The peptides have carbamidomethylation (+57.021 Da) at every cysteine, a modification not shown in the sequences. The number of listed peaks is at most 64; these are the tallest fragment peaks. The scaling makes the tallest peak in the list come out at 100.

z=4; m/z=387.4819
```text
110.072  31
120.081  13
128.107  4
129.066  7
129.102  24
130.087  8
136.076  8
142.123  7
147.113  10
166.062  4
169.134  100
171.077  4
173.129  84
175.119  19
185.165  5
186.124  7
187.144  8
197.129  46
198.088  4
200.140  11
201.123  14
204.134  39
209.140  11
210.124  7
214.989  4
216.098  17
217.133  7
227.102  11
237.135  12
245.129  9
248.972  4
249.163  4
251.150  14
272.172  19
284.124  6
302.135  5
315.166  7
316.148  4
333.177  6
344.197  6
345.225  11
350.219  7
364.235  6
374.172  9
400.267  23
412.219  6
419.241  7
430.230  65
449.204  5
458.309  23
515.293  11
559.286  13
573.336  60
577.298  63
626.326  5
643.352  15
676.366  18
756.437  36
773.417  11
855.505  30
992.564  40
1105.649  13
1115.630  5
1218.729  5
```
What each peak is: {"175.119": "y1", "272.172": "y2", "400.267": "y3", "515.293": "y4", "643.352": "y5", "756.437": "y6", "855.505": "y7", "992.564": "y8", "1105.649": "y9", "1218.729": "y10", "626.326": "y5-NH3", "197.129": "b2-H2O", "187.144": "a2", "350.219": "internal-LHV", "364.235": "internal-LLH", "110.072": "H immonium"}
Top hit: LTNLLHVIQDKPR
Conf.: high, 99%
Other candidates: none close
Monoisotopic mass: 1545.8991 Da
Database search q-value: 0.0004
Observed mass: 1545.898 Da

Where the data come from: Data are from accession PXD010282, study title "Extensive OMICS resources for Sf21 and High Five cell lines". The study covers Spodoptera frugiperda and Trichoplusia ni. Recorded for this sample: strain: Sf21; material: cells; extract: tryptic peptides, high pH reversed-phase prefractionated; method: MaxQuant Andromeda peak list, HCD FTMS. Peptides were generated by digestion with trypsin. The peak lists were processed by MaxQuant, which moves fragments of known charge to their 1+ m/z.